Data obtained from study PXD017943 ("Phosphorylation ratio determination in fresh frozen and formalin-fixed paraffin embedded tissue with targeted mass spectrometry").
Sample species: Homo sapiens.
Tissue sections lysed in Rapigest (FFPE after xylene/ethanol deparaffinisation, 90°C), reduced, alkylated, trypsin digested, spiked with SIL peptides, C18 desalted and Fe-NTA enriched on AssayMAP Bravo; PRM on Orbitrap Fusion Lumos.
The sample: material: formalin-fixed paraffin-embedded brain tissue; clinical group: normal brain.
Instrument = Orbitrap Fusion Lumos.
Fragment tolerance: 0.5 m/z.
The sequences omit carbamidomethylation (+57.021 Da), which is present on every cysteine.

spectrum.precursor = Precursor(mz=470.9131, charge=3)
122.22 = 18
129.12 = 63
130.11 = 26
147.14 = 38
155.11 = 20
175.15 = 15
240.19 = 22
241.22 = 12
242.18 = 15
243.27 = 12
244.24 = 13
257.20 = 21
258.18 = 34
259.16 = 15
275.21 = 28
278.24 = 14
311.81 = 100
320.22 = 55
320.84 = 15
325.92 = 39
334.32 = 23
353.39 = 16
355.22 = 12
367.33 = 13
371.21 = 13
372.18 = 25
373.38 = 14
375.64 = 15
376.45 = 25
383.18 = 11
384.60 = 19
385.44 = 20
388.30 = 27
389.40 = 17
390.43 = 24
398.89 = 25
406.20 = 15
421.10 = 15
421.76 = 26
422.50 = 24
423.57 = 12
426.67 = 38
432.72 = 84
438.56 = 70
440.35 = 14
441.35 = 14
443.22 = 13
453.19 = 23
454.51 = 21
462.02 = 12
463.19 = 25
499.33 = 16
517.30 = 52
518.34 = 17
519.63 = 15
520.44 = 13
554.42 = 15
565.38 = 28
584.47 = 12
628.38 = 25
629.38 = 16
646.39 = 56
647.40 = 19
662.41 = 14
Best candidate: KKDLS[Phospho]LEEIQK (90%); EKVLLT[Phospho]EENKK (5%)
PTMs: phosphorylation on S5
Theoretical neutral mass: 1409.7167 Da
Mass error: +0.5 ppm
Matched intensity: 36%
Bonds covered: 6 of 10
Precursor neutral mass: 1409.717 Da
Marked peaks (first sequence):
122.22 = 18 [?]
129.12 = 63 [y(1)-H2O or b(2)^2+]
130.11 = 26 [?]
147.14 = 38 [y(1)]
155.11 = 20 [?]
175.15 = 15 [?]
240.19 = 22 [b(2)-NH3]
241.22 = 12 [?]
242.18 = 15 [?]
243.27 = 12 [?]
244.24 = 13 [?]
257.20 = 21 [b(2) or y(2)-H2O]
258.18 = 34 [y(2)-NH3]
259.16 = 15 [?]
275.21 = 28 [y(2)]
278.24 = 14 [?]
311.81 = 100 [?]
320.22 = 55 [?]
320.84 = 15 [?]
325.92 = 39 [?]
334.32 = 23 [b(6)-H3PO4^2+]
353.39 = 16 [?]
355.22 = 12 [b(3)-NH3]
367.33 = 13 [?]
371.21 = 13 [y(3)-NH3 or y(6)-H2O^2+]
372.18 = 25 [b(3)]
373.38 = 14 [?]
375.64 = 15 [?]
376.45 = 25 [?]
383.18 = 11 [b(6)^2+]
384.60 = 19 [?]
385.44 = 20 [?]
388.30 = 27 [y(3)]
389.40 = 17 [?]
390.43 = 24 [?]
398.89 = 25 [b(7)-H3PO4^2+]
406.20 = 15 [?]
421.10 = 15 [?]
421.76 = 26 [?]
422.50 = 24 [?]
423.57 = 12 [?]
426.67 = 38 [?]
432.72 = 84 [?]
438.56 = 70 [prec-H3PO4^3+]
440.35 = 14 [?]
441.35 = 14 [?]
443.22 = 13 [?]
453.19 = 23 [?]
454.51 = 21 [?]
462.02 = 12 [?]
463.19 = 25 [?]
499.33 = 16 [y(4)-H2O]
517.30 = 52 [y(4)]
518.34 = 17 [y(4) isotope]
519.63 = 15 [?]
520.44 = 13 [?]
554.42 = 15 [?]
565.38 = 28 [?]
584.47 = 12 [?]
628.38 = 25 [?]
629.38 = 16 [?]
646.39 = 56 [y(5)]
647.40 = 19 [y(5) isotope]
662.41 = 14 [?]